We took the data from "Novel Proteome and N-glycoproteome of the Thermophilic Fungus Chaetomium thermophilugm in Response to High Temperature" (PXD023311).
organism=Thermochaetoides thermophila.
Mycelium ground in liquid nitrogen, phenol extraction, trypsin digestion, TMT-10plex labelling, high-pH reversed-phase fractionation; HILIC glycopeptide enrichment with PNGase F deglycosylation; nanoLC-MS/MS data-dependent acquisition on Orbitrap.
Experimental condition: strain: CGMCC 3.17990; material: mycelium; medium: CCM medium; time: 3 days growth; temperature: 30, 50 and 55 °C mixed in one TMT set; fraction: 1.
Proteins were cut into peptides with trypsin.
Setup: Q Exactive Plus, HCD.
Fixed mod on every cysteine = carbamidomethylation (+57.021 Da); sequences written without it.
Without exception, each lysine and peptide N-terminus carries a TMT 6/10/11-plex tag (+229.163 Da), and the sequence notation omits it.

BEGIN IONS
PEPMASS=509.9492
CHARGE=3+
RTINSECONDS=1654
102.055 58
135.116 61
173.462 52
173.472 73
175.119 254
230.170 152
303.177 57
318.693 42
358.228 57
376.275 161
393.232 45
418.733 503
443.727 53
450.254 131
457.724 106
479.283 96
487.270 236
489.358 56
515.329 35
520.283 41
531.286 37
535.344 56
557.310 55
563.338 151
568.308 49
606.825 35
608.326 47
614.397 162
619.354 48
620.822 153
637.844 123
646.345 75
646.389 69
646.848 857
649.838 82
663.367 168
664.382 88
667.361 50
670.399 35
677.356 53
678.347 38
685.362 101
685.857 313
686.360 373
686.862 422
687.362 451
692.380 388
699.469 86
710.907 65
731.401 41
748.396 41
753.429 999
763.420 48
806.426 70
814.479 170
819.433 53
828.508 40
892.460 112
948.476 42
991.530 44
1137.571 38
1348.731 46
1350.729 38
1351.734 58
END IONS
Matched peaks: 175.119 [y1 +R]; 515.329 [y4 +INL]; 614.397 [y5 +V]; 418.733 [y7^2+ +AE(na)]; 568.308 [y10^2+ +GIE]; 393.232 [b1 +Y]; 450.254 [b2 +G]; 563.338 [b3 +I]; 692.380 [b4 +E]; 763.420 [b5 +A]; 748.396 [y6-NH3]; 819.433 [y7-NH3]; 948.476 [y8-NH3]; 531.286 [y9-NH3^2+]; 535.344 [a3]; 664.382 [a4]; 102.055 [Imm-E]; 230.170 [tag ion]
Sequence: YGIEAEVINLR + a sodium ion in place of a proton (+21.982 Da) (site open) (90%)
Protein match: Pyruvate dehydrogenase E1 component subunit beta, mitochondrial (CTHT_0006350, G0RYE0); Protein's organism: Chaetomium thermophilum